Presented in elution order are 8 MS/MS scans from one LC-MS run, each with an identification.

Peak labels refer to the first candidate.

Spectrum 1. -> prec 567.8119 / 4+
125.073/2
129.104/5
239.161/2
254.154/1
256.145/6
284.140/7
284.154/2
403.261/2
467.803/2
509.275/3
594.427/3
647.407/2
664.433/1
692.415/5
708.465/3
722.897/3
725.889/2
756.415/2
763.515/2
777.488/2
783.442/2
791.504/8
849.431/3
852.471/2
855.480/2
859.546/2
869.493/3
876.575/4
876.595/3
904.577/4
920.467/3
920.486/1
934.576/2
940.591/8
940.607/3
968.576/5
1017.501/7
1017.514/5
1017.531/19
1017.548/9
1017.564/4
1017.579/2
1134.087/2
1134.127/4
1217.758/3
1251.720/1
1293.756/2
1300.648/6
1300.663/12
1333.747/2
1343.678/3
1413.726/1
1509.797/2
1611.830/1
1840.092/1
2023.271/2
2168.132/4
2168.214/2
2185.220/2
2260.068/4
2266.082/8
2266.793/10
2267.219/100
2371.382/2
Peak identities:
849.43  y7+
920.49  y8+ +A
1017.53  y9+ +P
509.28  y9++
1300.66  y11+ +PW
1413.73  y12+ +I
708.47  b6+
855.48  b7+ +M[+15.9949]
968.58  b8+ +I
1251.72  b10+ +PW
1017.58  b17++
904.58  b8-CH4SO+
Candidates, best first:
#1 VPRLKNM[+15.9949]IPWPASDRKKSE (90%)
Modifications: oxidation on M7; Theoretical neutral mass: 2267.2209 Da; Error: -1.0 ppm; Share of listed intensity explained: 17%; Bonds covered: 7 of 18; Species: Homo sapiens

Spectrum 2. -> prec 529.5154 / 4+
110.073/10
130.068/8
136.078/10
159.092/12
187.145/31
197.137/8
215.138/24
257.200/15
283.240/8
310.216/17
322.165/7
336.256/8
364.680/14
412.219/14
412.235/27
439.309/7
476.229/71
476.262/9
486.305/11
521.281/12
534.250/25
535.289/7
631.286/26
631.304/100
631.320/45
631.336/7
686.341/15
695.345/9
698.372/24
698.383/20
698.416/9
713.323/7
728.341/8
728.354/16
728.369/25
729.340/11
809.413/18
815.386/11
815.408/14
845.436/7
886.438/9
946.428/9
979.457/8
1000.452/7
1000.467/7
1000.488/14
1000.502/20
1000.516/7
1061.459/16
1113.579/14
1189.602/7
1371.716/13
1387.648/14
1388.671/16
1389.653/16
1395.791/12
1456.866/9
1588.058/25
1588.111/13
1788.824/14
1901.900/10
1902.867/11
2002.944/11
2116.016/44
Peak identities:
534.25  y4+
631.30  y5+ +P
728.35  y6+ +P
364.68  y6++
815.39  y7+ +S
215.14  b2+ +IT
187.15  a2+
110.07  immonium H
159.09  immonium W
Candidates, best first:
#1 ITIPKNM[+15.9949]HWYSPPERTE (90%)
Modifications: oxidation on M7; Theoretical neutral mass: 2114.0255 Da; Error: +3.3 ppm; Share of listed intensity explained: 23%; Bonds covered: 5 of 16; Species: Homo sapiens

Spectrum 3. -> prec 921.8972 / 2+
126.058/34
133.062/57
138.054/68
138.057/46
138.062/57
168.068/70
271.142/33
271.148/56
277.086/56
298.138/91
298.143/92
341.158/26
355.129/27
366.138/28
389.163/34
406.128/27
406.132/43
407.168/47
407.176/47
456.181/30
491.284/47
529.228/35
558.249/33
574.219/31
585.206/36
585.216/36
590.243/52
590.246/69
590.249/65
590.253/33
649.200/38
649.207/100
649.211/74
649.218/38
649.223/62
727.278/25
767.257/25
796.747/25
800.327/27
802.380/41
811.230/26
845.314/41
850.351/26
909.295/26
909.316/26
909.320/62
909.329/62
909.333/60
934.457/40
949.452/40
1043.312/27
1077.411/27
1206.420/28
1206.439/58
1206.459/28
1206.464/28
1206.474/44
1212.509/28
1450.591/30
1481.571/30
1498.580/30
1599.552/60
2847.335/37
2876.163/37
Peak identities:
133.06  y1+ +N
934.46  y8+
277.09  b2+ +M[+15.9949]E
406.13  b3+ +E
649.21  b5+ +NE
909.33  b7+ +PY
1077.41  b9+ +PA
1206.46  b10+ +E
1498.58  b12+ +YE
585.22  b5-CH4SO+
Candidates, best first:
#1 M[+15.9949]EENEPYPAEYEVIN (90%)
Modifications: oxidation on M1; Theoretical neutral mass: 1841.7666 Da; Error: +7.2 ppm; Share of listed intensity explained: 16%; Bonds covered: 8 of 14; Species: Homo sapiens

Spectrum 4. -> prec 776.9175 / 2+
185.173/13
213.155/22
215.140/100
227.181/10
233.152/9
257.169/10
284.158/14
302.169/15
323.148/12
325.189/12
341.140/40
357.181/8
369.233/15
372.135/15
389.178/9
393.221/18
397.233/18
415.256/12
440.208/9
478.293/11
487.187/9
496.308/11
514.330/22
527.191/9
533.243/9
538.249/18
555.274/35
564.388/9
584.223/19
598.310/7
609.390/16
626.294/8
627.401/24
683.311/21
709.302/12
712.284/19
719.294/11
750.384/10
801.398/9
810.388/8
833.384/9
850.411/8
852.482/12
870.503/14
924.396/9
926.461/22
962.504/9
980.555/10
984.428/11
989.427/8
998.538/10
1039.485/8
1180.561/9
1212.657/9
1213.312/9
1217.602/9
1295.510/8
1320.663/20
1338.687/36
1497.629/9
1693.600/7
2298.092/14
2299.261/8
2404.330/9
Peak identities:
215.14  y2+ +PV
555.27  y5+ +PDQ
1039.49  y9+
514.33  b5+
627.40  b6+ +I
870.50  b8+ +QD
998.54  b9+ +Q
1338.69  b12+ +PDQ
440.21  y4-H2O+
538.25  y5-NH3+
496.31  b5-H2O+
609.39  b6-H2O+
852.48  b8-H2O+
980.56  b9-H2O+
1320.66  b12-H2O+
284.16  internal STL-H2O
302.17  internal STL
415.26  internal STLI
Candidates, best first:
#1 LVSTLIQDQPDQPV (90%)
Modifications: none; Theoretical neutral mass: 1551.8144 Da; Error: +3.9 ppm; Share of listed intensity explained: 42%; Bonds covered: 5 of 13; Species: Homo sapiens

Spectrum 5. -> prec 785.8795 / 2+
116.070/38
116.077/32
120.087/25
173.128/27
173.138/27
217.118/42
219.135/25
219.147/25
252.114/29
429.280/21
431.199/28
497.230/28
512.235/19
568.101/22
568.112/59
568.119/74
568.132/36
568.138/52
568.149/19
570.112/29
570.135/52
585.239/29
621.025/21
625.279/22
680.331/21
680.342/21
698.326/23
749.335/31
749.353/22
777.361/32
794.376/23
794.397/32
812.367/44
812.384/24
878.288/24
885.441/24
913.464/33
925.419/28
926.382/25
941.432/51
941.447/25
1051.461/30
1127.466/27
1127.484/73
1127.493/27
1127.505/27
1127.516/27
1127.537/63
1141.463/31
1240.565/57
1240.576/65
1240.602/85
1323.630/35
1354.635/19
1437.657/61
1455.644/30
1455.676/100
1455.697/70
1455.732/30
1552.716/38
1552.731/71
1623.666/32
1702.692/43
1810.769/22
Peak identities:
116.07  y1+ +P
217.12  y2+ +T
680.33  b6+
794.38  b7+ +N
941.45  b8+ +F
1127.52  b10+ +AD
1240.60  b11+ +L
1354.64  b12+ +N
1455.68  b13+ +T
1437.66  b13-H2O+
173.13  a2+
777.36  p-NH3++
Candidates, best first:
#1 SIDLNHNFADLNTP (99%)
Modifications: none; Theoretical neutral mass: 1569.7423 Da; Error: +1.3 ppm; Share of listed intensity explained: 22%; Bonds covered: 7 of 13; Species: Homo sapiens

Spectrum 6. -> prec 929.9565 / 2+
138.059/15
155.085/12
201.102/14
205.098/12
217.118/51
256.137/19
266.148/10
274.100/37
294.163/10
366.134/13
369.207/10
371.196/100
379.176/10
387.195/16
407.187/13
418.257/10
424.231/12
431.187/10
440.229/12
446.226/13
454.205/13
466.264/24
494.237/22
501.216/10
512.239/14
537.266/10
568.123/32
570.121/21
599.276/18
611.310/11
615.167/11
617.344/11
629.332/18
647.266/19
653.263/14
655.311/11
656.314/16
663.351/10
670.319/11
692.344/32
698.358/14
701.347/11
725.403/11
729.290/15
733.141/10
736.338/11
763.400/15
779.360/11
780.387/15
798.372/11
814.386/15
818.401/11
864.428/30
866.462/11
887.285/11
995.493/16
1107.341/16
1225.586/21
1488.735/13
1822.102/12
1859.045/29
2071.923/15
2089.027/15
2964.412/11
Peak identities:
217.12  y2+ +PT
371.20  y4+ +PG
599.28  y6+ +PM
670.32  y7+ +A
864.43  y9+ +PP
1225.59  y12+ +YPT
995.49  b9+
1488.74  b14+
779.36  b7-H2O+
266.15  internal PPA
Candidates, best first:
#1 VAVNSYYPTPPAPMPGPT (90%)
Modifications: none; Theoretical neutral mass: 1857.8971 Da; Error: +0.7 ppm; Share of listed intensity explained: 26%; Bonds covered: 6 of 17; Species: Homo sapiens

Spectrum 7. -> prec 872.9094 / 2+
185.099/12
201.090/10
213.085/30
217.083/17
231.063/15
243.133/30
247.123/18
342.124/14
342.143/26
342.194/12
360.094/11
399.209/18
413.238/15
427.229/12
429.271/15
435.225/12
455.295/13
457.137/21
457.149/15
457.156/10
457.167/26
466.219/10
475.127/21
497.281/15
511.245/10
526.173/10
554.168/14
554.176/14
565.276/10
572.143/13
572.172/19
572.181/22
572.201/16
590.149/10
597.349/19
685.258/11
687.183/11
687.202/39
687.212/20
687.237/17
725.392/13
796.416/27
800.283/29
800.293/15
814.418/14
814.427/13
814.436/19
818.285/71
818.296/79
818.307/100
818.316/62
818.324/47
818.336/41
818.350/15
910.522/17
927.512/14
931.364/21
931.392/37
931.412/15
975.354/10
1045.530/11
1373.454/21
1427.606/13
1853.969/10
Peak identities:
818.31  y7+
931.39  y8+ +L
243.13  b2+ +LE
413.24  b4+ +VA
814.43  b8+
927.51  b9+ +L
800.29  y7-H2O+
796.42  b8-H2O+
Candidates, best first:
#1 LEVAQTTALPDEDDDL (90%)
Modifications: none; Theoretical neutral mass: 1743.8051 Da; Error: -0.5 ppm; Share of listed intensity explained: 18%; Bonds covered: 4 of 15; Species: Homo sapiens

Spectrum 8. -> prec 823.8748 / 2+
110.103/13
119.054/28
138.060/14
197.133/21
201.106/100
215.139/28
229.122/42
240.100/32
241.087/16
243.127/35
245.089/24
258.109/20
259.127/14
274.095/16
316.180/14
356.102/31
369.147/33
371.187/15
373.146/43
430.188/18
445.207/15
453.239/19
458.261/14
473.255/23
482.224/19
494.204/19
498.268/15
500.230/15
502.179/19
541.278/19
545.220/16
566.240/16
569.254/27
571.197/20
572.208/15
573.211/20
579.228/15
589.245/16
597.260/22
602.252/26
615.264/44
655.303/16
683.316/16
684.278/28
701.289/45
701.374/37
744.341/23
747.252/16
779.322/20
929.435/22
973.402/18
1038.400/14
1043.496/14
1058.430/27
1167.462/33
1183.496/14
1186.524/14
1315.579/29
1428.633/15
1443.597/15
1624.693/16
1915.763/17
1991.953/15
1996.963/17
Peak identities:
229.12  b2+ +DI
430.19  b4+ +NS
545.22  b5+ +D
602.25  b6+ +G
929.44  b9+ +VLD
1186.52  b11+ +EQ
1315.58  b12+ +E
1428.63  b13+ +L
701.29  y6-NH3+
683.32  b7-H2O+
684.28  b7-NH3+
Candidates, best first:
#1 DINSDGVLDEQELEA (99%)
Modifications: none; Theoretical neutral mass: 1645.7319 Da; Error: +1.9 ppm; Share of listed intensity explained: 19%; Bonds covered: 8 of 14; Species: Homo sapiens

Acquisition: The origin of the sample is Homo sapiens. Recorded for this sample: run type: fraction series; strain: IHW09084; material: HLA-homozygous B lymphoblastoid cells; medium: RPMI with 15% fetal bovine serum and sodium pyruvate; extract: HLA-DQ-bound peptides (SPVL3 antibody affinity eluate); fraction: RP-HPLC fraction 21. These peptides were analyzed without prior protease digestion. Data acquired on TripleTOF 5600.